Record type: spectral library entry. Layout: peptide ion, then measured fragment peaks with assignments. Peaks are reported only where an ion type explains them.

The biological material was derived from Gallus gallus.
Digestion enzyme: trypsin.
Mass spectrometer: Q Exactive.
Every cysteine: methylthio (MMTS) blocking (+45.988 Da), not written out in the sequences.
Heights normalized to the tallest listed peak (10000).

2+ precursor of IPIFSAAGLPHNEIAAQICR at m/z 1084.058
{110.07, 900} <immonium H>;{120.08, 795} <immonium F>;{175.12, 885} <y1>;{183.15, 1320} <a2>;
{211.14, 2345} <b2>;{358.21, 848} <int. PIF>;{587.32, 556} <int. PIFSAA>;{649.31, 1204} <y11(2+)>;
{707.33, 696} <y6>;{757.42, 1661} <b8>;{820.41, 557} <y7>;{870.50, 561} <b9>;
{922.44, 650} <y17(2+)>;{1027.51, 1311} <y19(2+)>;{1063.50, 862} <y9>;{1297.61, 10000} <y11>;
{1410.68, 712} <y12>;{1467.71, 2333} <y13>;{1538.76, 1680} <y14>
Confidence in the match: 0.99

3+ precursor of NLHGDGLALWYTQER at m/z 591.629
{101.07, 3826} <immonium Q>;{110.07, 1768} <immonium H>;{136.08, 3357} <immonium Y>;{159.09, 10000} <immonium W>;
{175.12, 2510} <y1>;{365.19, 1307} <b3>;{432.22, 1193} <y3>;{533.27, 5708} <y4>;
{594.26, 1105} <b6>;{679.35, 1423} <a7>;{696.33, 9438} <y5>;{707.34, 3083} <b7>;
{778.38, 6113} <b8>;{882.40, 7739} <y6>;{891.47, 2400} <b9>
Confidence in the match: 0.99